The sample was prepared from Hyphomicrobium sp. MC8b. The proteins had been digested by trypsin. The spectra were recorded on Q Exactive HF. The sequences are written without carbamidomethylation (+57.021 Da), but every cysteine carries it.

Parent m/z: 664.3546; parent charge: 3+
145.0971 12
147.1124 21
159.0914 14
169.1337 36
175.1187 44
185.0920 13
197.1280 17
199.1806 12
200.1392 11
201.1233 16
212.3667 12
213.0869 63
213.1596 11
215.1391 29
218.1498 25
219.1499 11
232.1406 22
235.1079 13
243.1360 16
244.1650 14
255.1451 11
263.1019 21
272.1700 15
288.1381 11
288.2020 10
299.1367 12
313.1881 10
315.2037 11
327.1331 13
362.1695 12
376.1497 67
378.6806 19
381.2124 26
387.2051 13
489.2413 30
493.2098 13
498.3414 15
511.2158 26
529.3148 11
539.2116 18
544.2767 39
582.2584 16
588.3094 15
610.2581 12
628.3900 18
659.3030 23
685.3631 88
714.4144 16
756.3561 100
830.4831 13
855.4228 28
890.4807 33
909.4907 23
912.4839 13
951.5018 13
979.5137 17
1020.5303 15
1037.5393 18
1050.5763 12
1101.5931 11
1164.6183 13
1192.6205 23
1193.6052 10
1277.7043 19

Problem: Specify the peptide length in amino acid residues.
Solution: It contains 17 residues.

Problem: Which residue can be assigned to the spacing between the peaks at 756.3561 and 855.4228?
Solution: Gap of 99.0667 observed, consistent with residue mass 99.0684 for valine (V).

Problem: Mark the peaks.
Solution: 147.1124 -> y1 +K; 218.1498 -> y2 +A; 381.2124 -> y3 +Y; 544.2767 -> y4 +Y; 659.3030 -> y5 +D; 756.3561 -> y6 +P; 378.6806 -> y6(2+); 855.4228 -> y7 +V; 529.3148 -> b5; 628.3900 -> b6 +V; 890.4807 -> b8 +FD; 1037.5393 -> b9 +F; 200.1392 -> y2-18; 201.1233 -> y2-17; 1020.5303 -> b9-17; 288.1381 -> GVM internal; 362.1695 -> VFD internal; 376.1497 -> PDY internal; 387.2051 -> GVMV internal; 493.2098 -> MVFD internal; 539.2116 -> PDYY internal

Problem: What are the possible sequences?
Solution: LKGVMVFDFVVPDYYAK
Confidence in the match: 90%
Next best: n/a

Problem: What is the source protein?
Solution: PqqA peptide cyclase (pqqE, N0B324, Hyphomicrobium denitrificans), residues 233 to 249.

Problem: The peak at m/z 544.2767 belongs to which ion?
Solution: The peak at m/z 544.2767 is y4: the last 4 residues (YYAK), charge 1+.

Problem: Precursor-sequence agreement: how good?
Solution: Calculated m/z 664.3497 implies an error of +7.3 ppm.

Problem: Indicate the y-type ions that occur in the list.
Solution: y1, y2, y3, y4, y5, y6 and y7.